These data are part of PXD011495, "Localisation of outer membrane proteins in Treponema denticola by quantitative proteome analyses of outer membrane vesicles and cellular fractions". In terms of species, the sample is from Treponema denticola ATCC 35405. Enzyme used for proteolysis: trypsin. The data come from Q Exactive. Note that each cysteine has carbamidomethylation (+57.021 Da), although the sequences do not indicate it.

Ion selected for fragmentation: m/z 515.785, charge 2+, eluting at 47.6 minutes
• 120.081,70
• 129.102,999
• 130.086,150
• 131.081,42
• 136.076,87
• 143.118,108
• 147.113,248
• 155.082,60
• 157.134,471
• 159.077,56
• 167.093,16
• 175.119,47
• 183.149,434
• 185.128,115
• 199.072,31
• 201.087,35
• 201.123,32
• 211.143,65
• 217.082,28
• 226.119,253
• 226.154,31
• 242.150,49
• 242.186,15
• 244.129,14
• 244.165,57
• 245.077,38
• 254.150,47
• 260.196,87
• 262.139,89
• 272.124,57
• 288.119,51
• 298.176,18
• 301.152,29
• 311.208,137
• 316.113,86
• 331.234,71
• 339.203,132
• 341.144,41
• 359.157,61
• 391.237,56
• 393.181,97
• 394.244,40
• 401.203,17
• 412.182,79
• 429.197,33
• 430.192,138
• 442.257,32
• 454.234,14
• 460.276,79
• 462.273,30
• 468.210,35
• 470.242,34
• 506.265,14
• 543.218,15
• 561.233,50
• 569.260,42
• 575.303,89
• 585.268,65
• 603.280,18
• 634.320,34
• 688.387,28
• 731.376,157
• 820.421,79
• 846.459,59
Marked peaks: 147.113 = y1 | 260.196 = y2 | 391.237 = y3 | 462.273 = y4 | 820.421 = y8 | 211.143 = b2 | 298.176 = b3 | 129.102 = y1-H2O | 130.086 = y1-NH3 | 242.186 = y2-H2O | 183.149 = a2 | 272.124 = AEA internal | 288.119 = SAE internal | 359.157 = SAEA internal | 401.203 = ISAE internal
Proposed sequence: PISAEAAMIK
Reliability: confident
Modifications: none
Calculated mass: 1029.5529 Da
Share of listed intensity explained: 41%
Bonds covered: 6 of 9
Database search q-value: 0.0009
Protein match: Conserved domain protein (TDE_2369, Q73K53)
Position in protein: 204-213
Protein's organism: Treponema denticola
Observed mass: 1029.555 Da
Termini: one end was not made by the enzyme
Residues the ladder does not order: P1-I2, A4-A6